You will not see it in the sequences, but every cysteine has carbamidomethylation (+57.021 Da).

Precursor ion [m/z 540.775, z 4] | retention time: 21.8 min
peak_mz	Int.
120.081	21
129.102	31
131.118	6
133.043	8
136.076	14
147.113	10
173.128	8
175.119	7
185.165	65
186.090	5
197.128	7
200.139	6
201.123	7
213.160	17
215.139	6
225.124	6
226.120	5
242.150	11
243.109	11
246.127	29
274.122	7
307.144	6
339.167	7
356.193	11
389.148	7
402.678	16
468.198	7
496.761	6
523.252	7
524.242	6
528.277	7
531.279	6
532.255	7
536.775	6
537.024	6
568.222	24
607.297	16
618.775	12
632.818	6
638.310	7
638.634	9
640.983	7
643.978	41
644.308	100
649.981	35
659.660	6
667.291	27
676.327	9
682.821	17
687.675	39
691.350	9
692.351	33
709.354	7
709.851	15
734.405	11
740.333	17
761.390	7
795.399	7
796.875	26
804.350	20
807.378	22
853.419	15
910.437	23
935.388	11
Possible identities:
1. VLQNLLDKGMIMHVTCCK | 99%
Modified residues: only the fixed ones; Formula: C91H158N26O26S4; Calculated mass: 2159.0723 Da; Bond coverage: 14 of 17; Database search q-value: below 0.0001; Neutral mass: 2159.071 Da; Residues whose order the peaks leave open: G9-I11, T15-C16
Peak annotations: 147.11 (y1 +K), 307.14 (y2 +C), 568.22 (y4 +TC), 667.29 (y5 +V), 804.35 (y6 +H), 402.68 (y6++), 935.39 (y7 +M), 468.20 (y7++), 618.78 (y10++ +GMI), 682.82 (y11++ +K), 740.33 (y12++ +D), 796.88 (y13++ +L), 853.42 (y14++ +L), 910.44 (y15++ +N), 607.30 (y15+++), 649.98 (y16+++ +Q), 687.68 (y17+++ +L), 213.16 (b2 +VL), 129.10 (y1-H2O), 185.17 (a2), 173.13 (int VT-CO), 201.12 (int VT), 242.15 (int LQ), 243.11 (int QN), 356.19 (int LQN), 133.04 (imm C(cam))

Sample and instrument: The sample is from Mus musculus. The study asks how the NMD endonuclease SMG6 acts in male germ cells and whether it links to the chromatoid body and the piRNA pathway. Testis lysates from adult mice were immunoprecipitated with anti-SMG6, anti-SMG7 or rabbit IgG control, and the bound proteins were identified by mass spectrometry. The protease here was trypsin. Instrument: LTQ Orbitrap Elite; fragmentation: HCD.